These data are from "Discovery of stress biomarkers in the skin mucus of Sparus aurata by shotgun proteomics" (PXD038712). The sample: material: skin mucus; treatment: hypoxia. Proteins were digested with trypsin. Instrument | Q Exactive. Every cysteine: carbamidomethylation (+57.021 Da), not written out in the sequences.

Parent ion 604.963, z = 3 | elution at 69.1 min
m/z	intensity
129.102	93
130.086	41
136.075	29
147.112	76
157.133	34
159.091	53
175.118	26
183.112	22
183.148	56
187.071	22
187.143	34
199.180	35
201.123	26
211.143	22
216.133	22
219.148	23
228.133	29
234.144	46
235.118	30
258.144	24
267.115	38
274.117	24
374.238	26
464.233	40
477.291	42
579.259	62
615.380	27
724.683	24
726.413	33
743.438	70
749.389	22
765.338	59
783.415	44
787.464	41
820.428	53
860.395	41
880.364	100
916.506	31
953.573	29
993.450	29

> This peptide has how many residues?
16 residues long.

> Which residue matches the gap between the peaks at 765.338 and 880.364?
For a gap of 115.026, the match is aspartate (D), with residue mass 115.027.

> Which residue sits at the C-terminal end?
Lysine, symbol K.

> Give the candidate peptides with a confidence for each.
LNPHSTVAIDWDTESK, probability 99%

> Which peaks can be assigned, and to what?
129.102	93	y1-H2O+
130.086	41	y1-NH3+
136.075	29	n/a
147.112	76	y1+
157.133	34	n/a
159.091	53	immonium W
175.118	26	n/a
183.112	22	internal TV-H2O
183.148	56	n/a
187.071	22	n/a
187.143	34	n/a
199.180	35	n/a
201.123	26	internal TV
211.143	22	n/a
216.133	22	y2-H2O+
219.148	23	n/a
228.133	29	b2+
234.144	46	y2+
235.118	30	internal PH
258.144	24	n/a
267.115	38	n/a
274.117	24	n/a
374.238	26	n/a
464.233	40	y4+
477.291	42	n/a
579.259	62	y5+
615.380	27	n/a
724.683	24	n/a
726.413	33	n/a
743.438	70	n/a
749.389	22	b7+
765.338	59	y6+
783.415	44	n/a
787.464	41	n/a
820.428	53	b8+
860.395	41	n/a
880.364	100	y7+
916.506	31	n/a
953.573	29	n/a
993.450	29	y8+

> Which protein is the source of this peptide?
Ubiquitin carboxyl-terminal hydrolase 4 (usp4, A0A671VQB3), residues 798 to 813.

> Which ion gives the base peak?
m/z 880.364 represents y7+, namely the last 7 residues (DWDTESK), charge 1+.